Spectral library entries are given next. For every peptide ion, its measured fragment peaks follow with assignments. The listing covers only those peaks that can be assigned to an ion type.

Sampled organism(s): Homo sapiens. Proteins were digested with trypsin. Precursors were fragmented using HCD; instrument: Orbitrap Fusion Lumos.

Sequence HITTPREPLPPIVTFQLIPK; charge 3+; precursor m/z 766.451
110.071; 2426 [imm H]
120.081; 877 [imm F]
129.102; 798 [y1-H2O]
147.112; 875 [y1]
223.155; 6396 [a2]
226.155; 1261 [y2-H2O]
244.165; 10000 [y2]
251.150; 5610 [b2]
357.249; 783 [y3]
377.182; 707 [int TFQ]
523.293; 1820 [b9(2+)]
571.819; 1600 [b10(2+)]
626.887; 3333 [y11(2+)]
676.887; 1541 [b12(2+)]
726.422; 2340 [b13(2+)]
776.946; 1879 [b14(2+)]
841.474; 1077 [b15-H2O(2+)]
850.480; 875 [b15(2+)]
914.510; 3936 [b16(2+)]
945.576; 806 [y8]
971.051; 2720 [b17(2+)]
1017.584; 1323 [a9]
1024.101; 5039 [y18(2+)]
1027.592; 1027 [b18(2+)]
1045.579; 5679 [b9]
1080.644; 1267 [y19(2+)]
1155.714; 1213 [y10]
1252.766; 891 [y11]
Confidence: 0.99

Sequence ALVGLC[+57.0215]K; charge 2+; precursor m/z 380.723
129.102; 1511 [y1-H2O]
130.086; 506 [y1-NH3]
133.043; 1724 [imm C(cam)]
147.113; 1368 [y1]
157.134; 10000 [a2]
185.128; 4094 [b2]
246.127; 564 [int LC[+57.0215]-CO]
270.181; 623 [int LVG]
274.122; 547 [int LC[+57.0215]]
289.133; 929 [y2-H2O]
290.117; 667 [y2-NH3]
307.144; 6416 [y2]
331.143; 1036 [int GLC[+57.0215]]
402.217; 513 [y3-H2O]
420.227; 1001 [y3]
430.212; 751 [int VGLC[+57.0215]]
477.249; 6484 [y4]
576.317; 6670 [y5]
Confidence: 0.99

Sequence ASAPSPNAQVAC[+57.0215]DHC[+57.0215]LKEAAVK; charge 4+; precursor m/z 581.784
129.102; 1136 [y1-H2O]
131.081; 1594 [a2]
141.066; 1835 [b2-H2O]
147.113; 1279 [y1]
157.097; 2559 [int PS-CO]
159.076; 1963 [b2]
167.081; 2249 [int PS-H2O]
185.092; 3325 [int PS]
212.103; 7295 [b3-H2O]
283.140; 1189 [int PNA]
388.255; 958 [y4]
396.188; 1176 [b5-H2O]
467.224; 1181 [int PSPNA]
524.506; 1193 [y19(4+)]
524.757; 1109 [y19(4+) iso1]
528.286; 1652 [y9(2+)]
595.283; 1178 [int PSPNAQ]
637.644; 10000 [y17(3+)]
665.815; 2981 [y11(2+)]
699.006; 3667 [y19(3+)]
701.333; 8081 [y12(2+)]
722.684; 945 [y20(3+)]
750.867; 5864 [y13(2+)]
806.384; 1405 [b9-H2O]
814.896; 1464 [y14(2+)]
815.398; 1649 [y14(2+) iso1]
850.414; 2788 [y15(2+)]
907.435; 1946 [y16(2+)]
955.962; 5239 [y17(2+)]
999.477; 2079 [y18(2+)]
Confidence: 0.99

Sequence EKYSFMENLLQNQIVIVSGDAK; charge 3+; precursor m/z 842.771
120.081; 810 [imm F]
129.102; 2153 [y1-H2O]
136.076; 936 [imm Y]
185.165; 748 [int IV-CO]
213.160; 884 [int IV]
218.150; 1298 [y2]
240.134; 1453 [b2-H2O]
242.150; 902 [int LQ]
243.109; 1521 [int QN]
356.193; 635 [int LQN]
371.167; 720 [int QNQ]
390.198; 1015 [y4]
421.208; 809 [b3]
477.230; 3667 [y5]
576.299; 3845 [y6]
689.382; 5610 [y7]
786.351; 589 [b6]
788.451; 10000 [y8]
804.874; 850 [b13-NH3(2+)]
813.383; 1030 [b13(2+)]
901.535; 4634 [y9]
1029.433; 1575 [b8]
1029.592; 1100 [y10]
1124.506; 696 [b9-H2O]
1142.517; 1630 [b9]
1143.636; 2817 [y11]
1237.592; 695 [b10-H2O]
1254.665; 1206 [y12-NH3]
1255.609; 1005 [b10]
1271.694; 1505 [y12]
1383.659; 880 [b11]
Confidence: 0.99